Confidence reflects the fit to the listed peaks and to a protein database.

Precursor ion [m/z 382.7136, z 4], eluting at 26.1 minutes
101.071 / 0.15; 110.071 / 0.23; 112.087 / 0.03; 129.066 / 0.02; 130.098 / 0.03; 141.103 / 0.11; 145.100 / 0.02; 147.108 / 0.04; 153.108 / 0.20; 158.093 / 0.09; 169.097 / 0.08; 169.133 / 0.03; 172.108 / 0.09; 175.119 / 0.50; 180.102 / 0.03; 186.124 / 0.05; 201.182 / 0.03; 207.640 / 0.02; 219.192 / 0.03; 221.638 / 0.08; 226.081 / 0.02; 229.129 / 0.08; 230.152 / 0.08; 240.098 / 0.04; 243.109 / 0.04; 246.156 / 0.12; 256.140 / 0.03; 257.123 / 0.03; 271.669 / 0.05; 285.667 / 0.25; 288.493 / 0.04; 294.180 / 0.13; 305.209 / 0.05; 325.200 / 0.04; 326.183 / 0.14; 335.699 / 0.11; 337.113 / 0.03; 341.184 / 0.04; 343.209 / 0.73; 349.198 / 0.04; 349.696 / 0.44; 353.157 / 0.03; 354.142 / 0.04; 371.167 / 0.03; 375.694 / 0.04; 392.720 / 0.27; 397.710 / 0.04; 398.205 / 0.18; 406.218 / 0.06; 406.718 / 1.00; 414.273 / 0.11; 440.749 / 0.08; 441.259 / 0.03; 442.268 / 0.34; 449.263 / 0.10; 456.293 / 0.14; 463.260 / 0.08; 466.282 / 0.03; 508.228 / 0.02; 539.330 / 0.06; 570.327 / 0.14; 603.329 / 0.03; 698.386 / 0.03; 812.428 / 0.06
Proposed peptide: [+304.2054]-HQQNIM[+15.9949]IPAR [99%]
Formula: C58[13C]7H110N21[15N]O18S; Monoisotopic mass: 1526.8294 Da; Backbone bonds with an ion: 9 of 9; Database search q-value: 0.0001; From protein: Complement C3 (C3, A0A452DX18); Protein's organism: Capra hircus; Observed mass: 1526.825 Da
Peak annotations: 406.718 [b4++], 343.209 [y3], 175.119 [y1], 349.696 [b3++], 442.268 [b1], 285.667 [b2++], 110.071 [H immonium], 398.205 [b4-NH3++], 101.071 [Q immonium], 456.293 [y4], 570.327 [b2], 326.183 [y3-NH3], 246.156 [y2], 414.273 [a1], 141.103 [internal PA-CO], 172.108 [y3++], 158.093 [y1-NH3], 169.097 [internal PA], 463.260 [b5++], 229.129 [y2-NH3], 221.638 [b1++], 539.330 [y5-CH4SO], 812.428 [b4], 305.209 [intact tag], 397.710 [b4-H2O++], 341.184 [b3-NH3++], 243.109 [internal QN], 112.087 [R-NH3 immonium], 257.123 [internal QQ], 371.167 [internal QQN], 698.386 [b3], 603.329 [y5]

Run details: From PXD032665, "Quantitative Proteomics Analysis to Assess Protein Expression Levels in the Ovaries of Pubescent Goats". The sample was prepared from Capra hircus. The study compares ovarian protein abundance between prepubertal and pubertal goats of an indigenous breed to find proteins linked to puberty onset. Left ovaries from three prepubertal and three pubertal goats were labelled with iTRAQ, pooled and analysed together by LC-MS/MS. Sample conditions: strain: Anhui white goat; material: ovary; itraq mix: prepubertal and pubertal ovaries. For digestion, trypsin was used. Instrument = Q Exactive HF.